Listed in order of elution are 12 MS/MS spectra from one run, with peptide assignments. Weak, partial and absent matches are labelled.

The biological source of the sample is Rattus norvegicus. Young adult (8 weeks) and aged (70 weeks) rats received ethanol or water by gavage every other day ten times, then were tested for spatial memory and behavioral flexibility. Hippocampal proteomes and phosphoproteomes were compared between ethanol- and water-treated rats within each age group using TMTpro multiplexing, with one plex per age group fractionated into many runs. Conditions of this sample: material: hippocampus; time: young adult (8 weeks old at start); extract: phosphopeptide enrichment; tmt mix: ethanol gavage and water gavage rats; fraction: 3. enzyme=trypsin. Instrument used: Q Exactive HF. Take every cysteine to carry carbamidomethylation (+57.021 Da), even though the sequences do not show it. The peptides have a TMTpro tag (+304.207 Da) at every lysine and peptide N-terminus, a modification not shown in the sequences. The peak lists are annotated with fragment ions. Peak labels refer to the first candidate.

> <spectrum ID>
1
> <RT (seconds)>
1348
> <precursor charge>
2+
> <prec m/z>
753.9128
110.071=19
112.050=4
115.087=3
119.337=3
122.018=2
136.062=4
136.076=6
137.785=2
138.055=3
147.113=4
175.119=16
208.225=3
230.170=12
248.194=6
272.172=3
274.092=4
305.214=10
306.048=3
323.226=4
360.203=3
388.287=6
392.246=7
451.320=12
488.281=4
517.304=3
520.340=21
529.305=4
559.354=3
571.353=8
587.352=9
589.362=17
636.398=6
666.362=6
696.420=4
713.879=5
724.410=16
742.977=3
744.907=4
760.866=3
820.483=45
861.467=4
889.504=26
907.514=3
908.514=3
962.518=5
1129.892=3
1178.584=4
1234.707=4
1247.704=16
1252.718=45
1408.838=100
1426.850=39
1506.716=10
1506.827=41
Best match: none found

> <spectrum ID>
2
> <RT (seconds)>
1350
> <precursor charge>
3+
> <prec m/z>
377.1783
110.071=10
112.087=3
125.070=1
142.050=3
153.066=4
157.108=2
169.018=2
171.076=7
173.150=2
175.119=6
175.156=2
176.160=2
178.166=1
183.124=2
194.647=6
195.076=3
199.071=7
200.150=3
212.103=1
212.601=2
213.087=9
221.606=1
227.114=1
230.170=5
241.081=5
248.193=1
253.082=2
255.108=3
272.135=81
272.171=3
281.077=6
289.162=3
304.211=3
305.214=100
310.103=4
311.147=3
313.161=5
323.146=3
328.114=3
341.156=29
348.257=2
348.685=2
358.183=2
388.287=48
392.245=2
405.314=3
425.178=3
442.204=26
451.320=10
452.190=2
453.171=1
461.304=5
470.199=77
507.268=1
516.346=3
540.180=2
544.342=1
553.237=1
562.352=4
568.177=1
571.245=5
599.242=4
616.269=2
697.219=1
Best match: no reliable match

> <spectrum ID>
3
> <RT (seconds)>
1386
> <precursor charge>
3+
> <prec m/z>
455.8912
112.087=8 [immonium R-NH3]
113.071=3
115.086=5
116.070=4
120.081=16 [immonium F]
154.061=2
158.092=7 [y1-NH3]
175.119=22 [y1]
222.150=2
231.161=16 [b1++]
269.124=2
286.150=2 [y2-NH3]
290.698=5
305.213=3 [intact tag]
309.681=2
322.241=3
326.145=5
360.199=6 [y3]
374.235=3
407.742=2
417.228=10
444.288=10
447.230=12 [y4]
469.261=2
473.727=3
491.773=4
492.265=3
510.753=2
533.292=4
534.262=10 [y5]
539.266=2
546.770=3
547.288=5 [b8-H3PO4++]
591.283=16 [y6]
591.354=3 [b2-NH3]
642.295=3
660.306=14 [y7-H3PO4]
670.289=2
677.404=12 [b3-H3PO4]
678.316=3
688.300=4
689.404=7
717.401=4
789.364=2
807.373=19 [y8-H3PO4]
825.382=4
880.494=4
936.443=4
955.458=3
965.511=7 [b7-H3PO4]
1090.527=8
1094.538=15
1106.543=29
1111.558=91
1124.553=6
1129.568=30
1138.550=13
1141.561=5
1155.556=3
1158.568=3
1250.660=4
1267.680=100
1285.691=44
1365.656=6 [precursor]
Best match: RFS[Phospho]GSSGQR
How sure: firm, 99%
Calculated mass: 1364.6523 Da
Intensity explained: 28%
Residues whose order the peaks leave open: F2-S3, G7-Q8

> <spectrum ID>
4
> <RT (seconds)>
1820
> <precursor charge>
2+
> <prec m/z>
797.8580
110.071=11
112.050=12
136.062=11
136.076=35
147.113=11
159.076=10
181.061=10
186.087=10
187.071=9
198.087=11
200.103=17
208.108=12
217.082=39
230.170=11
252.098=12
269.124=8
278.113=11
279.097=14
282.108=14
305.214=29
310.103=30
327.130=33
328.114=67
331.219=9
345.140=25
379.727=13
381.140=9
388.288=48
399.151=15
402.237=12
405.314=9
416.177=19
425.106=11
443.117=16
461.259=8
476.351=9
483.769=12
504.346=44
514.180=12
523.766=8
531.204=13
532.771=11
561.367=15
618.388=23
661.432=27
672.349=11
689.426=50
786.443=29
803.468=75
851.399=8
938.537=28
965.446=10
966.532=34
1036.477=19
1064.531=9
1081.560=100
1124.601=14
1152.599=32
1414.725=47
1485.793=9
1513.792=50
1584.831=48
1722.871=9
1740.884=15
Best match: unassigned

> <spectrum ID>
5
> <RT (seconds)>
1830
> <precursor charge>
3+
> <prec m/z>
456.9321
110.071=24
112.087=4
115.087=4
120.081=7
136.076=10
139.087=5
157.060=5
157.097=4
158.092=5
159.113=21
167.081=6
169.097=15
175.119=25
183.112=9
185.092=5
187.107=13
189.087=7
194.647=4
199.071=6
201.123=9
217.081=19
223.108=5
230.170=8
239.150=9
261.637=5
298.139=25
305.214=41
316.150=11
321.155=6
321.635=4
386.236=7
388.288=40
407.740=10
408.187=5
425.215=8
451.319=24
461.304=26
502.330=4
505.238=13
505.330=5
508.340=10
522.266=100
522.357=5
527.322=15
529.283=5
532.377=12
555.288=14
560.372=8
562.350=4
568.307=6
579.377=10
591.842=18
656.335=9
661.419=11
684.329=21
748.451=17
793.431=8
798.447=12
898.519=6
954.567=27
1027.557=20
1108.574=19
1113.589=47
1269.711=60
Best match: unknown

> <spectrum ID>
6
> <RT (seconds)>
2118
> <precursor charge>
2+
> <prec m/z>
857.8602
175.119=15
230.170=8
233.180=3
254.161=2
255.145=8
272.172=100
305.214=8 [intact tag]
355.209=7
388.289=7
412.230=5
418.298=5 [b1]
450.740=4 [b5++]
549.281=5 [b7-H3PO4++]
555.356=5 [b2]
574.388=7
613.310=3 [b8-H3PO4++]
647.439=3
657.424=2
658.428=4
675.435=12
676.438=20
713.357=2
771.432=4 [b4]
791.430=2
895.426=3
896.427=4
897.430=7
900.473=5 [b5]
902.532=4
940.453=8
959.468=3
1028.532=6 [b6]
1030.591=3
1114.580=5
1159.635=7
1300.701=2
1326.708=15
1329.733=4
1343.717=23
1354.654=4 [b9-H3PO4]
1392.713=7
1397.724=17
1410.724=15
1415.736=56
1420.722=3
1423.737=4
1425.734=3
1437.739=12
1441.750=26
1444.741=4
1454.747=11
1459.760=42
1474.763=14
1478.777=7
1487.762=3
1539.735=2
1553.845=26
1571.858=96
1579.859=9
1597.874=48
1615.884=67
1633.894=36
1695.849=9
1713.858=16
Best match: IHSEEQS[Phospho]QEED
How sure: good, 90%
Calculated mass: 1713.7055 Da
Intensity explained: 6%
Residues whose order the peaks leave open: S3-E4, S7-D11

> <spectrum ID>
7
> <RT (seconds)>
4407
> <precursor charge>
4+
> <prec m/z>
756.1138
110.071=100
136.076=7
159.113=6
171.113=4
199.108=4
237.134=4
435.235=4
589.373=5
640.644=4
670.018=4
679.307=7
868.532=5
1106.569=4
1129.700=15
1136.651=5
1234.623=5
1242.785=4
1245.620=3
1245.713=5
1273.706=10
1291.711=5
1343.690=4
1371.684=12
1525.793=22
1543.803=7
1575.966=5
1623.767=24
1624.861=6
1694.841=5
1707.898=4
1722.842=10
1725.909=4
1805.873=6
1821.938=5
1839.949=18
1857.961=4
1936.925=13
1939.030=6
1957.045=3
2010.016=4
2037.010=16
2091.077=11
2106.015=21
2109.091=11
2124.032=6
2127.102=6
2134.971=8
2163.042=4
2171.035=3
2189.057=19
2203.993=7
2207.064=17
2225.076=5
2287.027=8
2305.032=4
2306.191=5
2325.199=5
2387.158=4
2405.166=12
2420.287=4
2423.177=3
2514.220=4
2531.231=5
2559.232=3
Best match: unidentified

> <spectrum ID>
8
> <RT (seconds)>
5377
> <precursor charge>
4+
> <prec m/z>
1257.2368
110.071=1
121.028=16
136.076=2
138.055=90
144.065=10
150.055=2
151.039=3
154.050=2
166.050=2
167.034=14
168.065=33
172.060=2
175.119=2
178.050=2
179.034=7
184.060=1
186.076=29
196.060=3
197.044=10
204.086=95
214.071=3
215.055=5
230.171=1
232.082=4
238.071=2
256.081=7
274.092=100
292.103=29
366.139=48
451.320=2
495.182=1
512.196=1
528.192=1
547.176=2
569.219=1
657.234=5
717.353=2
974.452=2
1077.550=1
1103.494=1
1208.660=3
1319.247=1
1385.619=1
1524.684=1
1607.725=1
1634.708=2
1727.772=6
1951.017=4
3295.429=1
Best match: no confident match

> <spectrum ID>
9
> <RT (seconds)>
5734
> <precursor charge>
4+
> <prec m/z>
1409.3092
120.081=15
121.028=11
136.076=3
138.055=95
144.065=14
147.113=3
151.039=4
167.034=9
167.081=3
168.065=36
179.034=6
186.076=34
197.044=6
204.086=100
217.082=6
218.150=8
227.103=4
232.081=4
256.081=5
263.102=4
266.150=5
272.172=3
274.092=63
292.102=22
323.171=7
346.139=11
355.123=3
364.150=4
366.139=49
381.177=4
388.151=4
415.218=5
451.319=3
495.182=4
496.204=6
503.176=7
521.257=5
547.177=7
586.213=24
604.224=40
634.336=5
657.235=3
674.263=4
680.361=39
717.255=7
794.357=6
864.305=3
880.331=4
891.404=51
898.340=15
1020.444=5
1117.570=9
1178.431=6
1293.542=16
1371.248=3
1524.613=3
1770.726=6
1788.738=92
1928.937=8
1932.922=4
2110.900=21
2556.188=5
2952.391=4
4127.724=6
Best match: unassigned

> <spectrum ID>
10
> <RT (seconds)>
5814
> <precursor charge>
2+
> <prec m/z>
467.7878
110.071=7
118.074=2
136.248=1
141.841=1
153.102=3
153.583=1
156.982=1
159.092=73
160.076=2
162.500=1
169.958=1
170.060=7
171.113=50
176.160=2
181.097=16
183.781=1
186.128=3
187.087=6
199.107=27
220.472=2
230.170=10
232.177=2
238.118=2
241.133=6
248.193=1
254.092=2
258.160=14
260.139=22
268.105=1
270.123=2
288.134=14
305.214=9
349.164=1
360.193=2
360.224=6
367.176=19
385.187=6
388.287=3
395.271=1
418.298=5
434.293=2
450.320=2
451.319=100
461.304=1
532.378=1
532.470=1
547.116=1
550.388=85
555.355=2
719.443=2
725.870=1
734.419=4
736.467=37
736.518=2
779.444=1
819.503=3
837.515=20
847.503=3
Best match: unknown

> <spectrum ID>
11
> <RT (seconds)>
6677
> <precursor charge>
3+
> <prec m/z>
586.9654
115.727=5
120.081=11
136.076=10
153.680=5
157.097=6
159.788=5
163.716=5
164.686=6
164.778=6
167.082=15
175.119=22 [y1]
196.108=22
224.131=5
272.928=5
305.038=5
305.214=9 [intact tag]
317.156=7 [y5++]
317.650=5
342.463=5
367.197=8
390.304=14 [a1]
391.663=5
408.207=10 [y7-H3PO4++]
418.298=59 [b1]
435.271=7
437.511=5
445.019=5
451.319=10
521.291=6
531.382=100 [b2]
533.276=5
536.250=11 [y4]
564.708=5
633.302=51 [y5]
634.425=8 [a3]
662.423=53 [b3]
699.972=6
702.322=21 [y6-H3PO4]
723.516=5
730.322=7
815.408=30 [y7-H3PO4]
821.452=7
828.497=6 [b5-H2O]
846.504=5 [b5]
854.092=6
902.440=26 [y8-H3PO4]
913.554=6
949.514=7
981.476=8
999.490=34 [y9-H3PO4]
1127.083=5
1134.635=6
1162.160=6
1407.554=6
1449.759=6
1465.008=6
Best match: ILMPSLS[Phospho]PTMER
How sure: firm, 98%
Calculated mass: 1757.8782 Da
Intensity explained: 64%
Residues whose order the peaks leave open: P4-S5, L6-S7, T9-E11

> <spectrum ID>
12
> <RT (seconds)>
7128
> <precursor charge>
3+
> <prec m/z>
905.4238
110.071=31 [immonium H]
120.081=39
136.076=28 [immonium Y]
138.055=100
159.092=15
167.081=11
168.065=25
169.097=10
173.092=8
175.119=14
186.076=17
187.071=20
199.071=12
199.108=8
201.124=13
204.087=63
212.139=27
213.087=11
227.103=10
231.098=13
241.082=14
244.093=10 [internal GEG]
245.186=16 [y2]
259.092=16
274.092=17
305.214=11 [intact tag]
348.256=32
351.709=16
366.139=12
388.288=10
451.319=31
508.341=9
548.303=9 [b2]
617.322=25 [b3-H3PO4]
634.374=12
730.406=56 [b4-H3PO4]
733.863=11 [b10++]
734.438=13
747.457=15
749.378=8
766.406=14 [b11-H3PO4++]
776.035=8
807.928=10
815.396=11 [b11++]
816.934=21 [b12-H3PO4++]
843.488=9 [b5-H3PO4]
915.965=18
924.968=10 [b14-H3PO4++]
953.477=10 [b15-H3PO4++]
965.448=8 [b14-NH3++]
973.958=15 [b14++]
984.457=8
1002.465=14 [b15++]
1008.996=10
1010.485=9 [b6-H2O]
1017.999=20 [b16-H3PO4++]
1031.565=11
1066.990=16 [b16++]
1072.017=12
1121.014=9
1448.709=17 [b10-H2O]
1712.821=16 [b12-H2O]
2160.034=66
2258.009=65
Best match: QDS[Phospho]ILSSLTHYTSEGEGS[Phospho]LLL
How sure: firm, 98%
Calculated mass: 2713.2461 Da
Intensity explained: 32%
Residues whose order the peaks leave open: Q1-D2, S3-H10, T12-E14, G17-L19